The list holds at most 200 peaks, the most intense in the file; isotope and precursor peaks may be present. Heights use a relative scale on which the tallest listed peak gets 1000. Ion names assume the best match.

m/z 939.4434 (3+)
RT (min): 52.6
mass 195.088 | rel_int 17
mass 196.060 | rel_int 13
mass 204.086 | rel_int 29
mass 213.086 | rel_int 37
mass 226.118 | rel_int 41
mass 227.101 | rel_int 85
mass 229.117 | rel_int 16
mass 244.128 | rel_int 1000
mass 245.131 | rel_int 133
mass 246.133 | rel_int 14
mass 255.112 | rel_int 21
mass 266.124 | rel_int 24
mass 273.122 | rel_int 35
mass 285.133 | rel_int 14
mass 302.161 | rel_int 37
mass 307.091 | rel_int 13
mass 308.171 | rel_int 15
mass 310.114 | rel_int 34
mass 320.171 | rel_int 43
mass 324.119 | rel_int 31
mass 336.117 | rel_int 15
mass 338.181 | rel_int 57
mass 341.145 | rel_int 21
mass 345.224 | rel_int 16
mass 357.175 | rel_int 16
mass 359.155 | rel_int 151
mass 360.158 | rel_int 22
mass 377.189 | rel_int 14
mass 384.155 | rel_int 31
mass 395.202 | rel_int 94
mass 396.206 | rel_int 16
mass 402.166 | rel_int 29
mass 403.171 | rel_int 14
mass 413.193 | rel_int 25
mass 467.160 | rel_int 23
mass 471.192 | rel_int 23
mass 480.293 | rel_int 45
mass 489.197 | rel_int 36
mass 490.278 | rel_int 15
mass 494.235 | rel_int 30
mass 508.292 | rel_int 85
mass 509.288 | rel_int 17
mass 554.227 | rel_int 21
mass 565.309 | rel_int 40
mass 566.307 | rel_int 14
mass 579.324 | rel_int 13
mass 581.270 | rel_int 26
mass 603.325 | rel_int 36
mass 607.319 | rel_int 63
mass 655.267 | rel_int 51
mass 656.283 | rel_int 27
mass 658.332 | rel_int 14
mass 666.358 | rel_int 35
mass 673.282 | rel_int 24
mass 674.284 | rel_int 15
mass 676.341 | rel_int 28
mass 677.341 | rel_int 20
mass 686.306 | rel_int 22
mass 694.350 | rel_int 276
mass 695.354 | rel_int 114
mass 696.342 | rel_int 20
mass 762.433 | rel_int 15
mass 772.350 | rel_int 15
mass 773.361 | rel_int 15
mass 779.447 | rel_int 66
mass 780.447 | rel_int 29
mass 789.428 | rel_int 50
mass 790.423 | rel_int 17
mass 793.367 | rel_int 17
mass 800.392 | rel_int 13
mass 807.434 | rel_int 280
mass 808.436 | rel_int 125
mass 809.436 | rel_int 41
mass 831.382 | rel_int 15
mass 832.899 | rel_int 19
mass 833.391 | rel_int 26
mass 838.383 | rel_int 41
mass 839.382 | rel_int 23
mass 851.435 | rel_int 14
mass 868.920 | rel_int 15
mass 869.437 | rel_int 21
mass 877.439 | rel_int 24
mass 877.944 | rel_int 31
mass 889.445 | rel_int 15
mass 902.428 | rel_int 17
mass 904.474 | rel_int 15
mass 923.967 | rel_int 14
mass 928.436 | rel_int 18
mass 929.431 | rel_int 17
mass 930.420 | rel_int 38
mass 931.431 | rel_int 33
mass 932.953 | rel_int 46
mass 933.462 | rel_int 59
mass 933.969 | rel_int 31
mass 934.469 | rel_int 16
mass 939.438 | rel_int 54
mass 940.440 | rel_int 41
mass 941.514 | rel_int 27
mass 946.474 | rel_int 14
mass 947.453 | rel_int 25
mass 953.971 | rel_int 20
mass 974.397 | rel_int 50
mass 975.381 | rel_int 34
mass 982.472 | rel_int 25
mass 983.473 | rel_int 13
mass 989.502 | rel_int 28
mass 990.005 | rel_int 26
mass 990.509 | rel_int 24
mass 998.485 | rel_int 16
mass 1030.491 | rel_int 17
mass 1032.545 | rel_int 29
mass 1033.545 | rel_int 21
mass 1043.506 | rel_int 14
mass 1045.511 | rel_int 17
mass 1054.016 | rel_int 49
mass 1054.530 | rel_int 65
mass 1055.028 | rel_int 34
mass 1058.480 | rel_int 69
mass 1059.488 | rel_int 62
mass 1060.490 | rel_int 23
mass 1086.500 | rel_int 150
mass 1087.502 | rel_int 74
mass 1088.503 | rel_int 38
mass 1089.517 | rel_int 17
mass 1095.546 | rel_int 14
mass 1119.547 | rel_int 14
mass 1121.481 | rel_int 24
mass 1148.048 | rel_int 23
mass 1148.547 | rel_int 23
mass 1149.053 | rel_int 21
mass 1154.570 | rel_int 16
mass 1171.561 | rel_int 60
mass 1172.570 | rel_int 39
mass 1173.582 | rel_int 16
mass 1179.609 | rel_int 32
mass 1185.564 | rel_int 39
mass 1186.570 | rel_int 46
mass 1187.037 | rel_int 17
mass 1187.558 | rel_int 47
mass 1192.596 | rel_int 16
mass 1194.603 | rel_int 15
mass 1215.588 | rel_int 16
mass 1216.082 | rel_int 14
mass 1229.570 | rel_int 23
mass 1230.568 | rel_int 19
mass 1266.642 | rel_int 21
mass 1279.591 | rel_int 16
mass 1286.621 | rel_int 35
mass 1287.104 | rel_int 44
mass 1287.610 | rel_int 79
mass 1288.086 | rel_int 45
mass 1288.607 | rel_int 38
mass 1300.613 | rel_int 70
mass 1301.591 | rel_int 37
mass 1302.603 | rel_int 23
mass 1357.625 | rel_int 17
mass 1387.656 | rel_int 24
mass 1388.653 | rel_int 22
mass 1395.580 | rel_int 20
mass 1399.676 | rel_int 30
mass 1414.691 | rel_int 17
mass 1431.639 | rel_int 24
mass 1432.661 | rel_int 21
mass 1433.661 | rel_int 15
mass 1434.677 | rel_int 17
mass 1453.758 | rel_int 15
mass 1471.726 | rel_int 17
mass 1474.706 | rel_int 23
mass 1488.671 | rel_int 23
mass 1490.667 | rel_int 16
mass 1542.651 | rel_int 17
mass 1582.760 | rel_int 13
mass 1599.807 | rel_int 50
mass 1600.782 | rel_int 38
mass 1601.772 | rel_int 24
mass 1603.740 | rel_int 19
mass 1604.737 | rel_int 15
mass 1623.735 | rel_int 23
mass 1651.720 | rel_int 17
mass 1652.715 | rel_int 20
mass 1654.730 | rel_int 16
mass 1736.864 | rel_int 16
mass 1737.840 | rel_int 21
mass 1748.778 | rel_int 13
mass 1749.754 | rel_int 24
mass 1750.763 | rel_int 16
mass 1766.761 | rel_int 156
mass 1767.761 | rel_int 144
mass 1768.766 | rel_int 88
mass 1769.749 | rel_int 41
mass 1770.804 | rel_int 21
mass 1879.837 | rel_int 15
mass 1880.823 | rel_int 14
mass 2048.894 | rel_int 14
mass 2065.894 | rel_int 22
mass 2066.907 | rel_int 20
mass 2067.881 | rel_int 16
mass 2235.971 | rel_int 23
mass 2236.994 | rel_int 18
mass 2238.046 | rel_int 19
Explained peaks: 244.128 y2; 359.155 y3; 338.181 b3; 395.202 b4; 508.292 b5; 565.309 b6; 694.350 b7; 807.434 b8; 904.474 b9; 1032.545 b10; 1179.609 b11; 1266.642 b12; 1599.807 b14; 800.392 b14²⁺; 1736.864 b15; 868.920 b15²⁺; 932.953 b16²⁺; 989.502 b17²⁺; 1054.016 b18²⁺; 2238.046 b19; 1119.547 b19²⁺; 1148.048 b20²⁺; 1229.570 b21²⁺; 1287.104 b22²⁺; 226.118 y2-H2O; 227.101 y2-NH3; 341.145 y3-H2O; 1766.761 y14-H2O; 320.171 b3-H2O; 377.189 b4-H2O; 490.278 b5-H2O; 676.341 b7-H2O; 789.428 b8-H2O; 1582.760 b14-NH3; 923.967 b16-H2O²⁺; 1045.511 b18-NH3²⁺; 480.293 a5; 666.358 a7; 939.438 parent³⁺; 195.088 int(HG); 213.086 int(DP); 266.124 int(HQ); 285.133 int(FH); 308.171 int(HGL); 336.117 int(GYD); 357.175 int(GLGE); 413.193 int(FHQ); 467.160 int(MGYD); 793.367 int(PQFSWF); 245.131 y2+i; 246.133 y2+2i; 360.158 y3+i; 396.206 b4+i; 566.307 b6+i; 677.341 b7-H2O+i; 695.354 b7+i; 808.436 b8+i; 809.436 b8+2i; 933.462 b16²⁺+i; 933.969 b16²⁺+2i; 934.469 b16²⁺+3i; 990.005 b17²⁺+i; 990.509 b17²⁺+2i; 1033.545 b10+i; 1148.547 b20²⁺+i; 1149.053 b20²⁺+2i; 1287.610 b22²⁺+i; 1767.761 y14-H2O+i; 1768.766 y14-H2O+2i
Top candidate: LSHGLGEIPQFSWFHQIEMGYDPQ 0.99
Elemental formula: C130H182N32O37S
Cleavages seen: 19 of 23

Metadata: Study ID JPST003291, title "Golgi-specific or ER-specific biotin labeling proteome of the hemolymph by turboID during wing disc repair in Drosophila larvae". Sample source (organism): Drosophila melanogaster. The sample: material: larval hemolymph; genotype: fat body Mgat2-V5-TurboID (Golgi-targeted); treatment: wing disc ablation. Protein digestion was performed with trypsin. Mass spectrometer Q Exactive, fragmentation HCD.